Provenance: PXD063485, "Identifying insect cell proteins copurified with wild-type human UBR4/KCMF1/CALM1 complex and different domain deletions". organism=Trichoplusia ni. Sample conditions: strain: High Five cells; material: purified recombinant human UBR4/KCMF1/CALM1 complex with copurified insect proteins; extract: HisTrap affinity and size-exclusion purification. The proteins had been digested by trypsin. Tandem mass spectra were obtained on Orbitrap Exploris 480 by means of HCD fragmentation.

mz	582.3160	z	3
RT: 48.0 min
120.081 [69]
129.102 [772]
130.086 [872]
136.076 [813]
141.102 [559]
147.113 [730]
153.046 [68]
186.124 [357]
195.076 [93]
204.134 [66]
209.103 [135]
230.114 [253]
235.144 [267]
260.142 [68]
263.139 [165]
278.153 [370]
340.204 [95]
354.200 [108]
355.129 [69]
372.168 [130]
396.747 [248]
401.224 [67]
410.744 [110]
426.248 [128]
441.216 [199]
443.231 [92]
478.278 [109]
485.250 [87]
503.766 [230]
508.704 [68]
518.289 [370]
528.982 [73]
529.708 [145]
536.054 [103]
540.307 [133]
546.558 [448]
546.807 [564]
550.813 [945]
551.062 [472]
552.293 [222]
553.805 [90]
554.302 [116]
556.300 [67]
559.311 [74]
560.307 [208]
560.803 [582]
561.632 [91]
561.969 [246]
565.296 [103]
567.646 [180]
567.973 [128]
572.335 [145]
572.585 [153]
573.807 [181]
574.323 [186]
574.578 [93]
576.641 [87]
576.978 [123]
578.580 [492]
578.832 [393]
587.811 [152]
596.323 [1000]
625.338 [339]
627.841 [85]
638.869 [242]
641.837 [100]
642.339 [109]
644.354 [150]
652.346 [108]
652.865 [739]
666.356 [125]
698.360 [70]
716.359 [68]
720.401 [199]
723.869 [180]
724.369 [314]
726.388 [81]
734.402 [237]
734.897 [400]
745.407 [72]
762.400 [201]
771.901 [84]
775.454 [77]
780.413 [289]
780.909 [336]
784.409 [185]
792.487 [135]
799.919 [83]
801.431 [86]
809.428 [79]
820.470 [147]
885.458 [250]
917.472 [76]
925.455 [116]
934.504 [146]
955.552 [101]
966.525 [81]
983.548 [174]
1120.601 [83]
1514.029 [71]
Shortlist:
- [+57.0215]-KIDRHLYHALYMK | leaning, 65%
- K[+57.0215]IDRHLYHALYMK | doubtful, 25%
Protein match: Ribosomal protein L19 (LOC113496638, A0A7E5VTX2) | Location: 114-126 | Taxon: Trichoplusia ni | Neutral mass: 1743.926 Da
Assignments for the leading candidate:
* 129.102 = y1-H2O
* 130.086 = y1-NH3
* 136.076 = imm Y
* 141.102 = b2-H2O++
* 147.113 = y1
* 186.124 = b1
* 209.103 = internal HA
* 260.142 = y2-H2O
* 278.153 = y2
* 354.200 = b5++
* 372.168 = internal YHA
* 410.744 = b6++
* 441.216 = y3
* 485.250 = internal LYHA
* 552.293 = b8-NH3++
* 554.302 = y4
* 560.803 = b8++
* 576.641 = prec-NH3+++
* 576.978 = prec-NH3+++ 13C
* 587.811 = b9-NH3++
* 596.323 = b9++
* 625.338 = y5
* 644.354 = b10-NH3++
* 652.865 = b10++
* 666.356 = y10++
* 723.869 = y11++
* 724.369 = y11++ 13C
* 734.402 = b11++
* 762.400 = y6
* 771.901 = y12-NH3++
* 780.413 = y12++
* 780.909 = y12++ 13C
* 792.487 = a6
* 799.919 = b12++
* 820.470 = b6
* 925.455 = y7
* 955.552 = a7
* 966.525 = b7-NH3
* 983.548 = b7
* 1120.601 = b8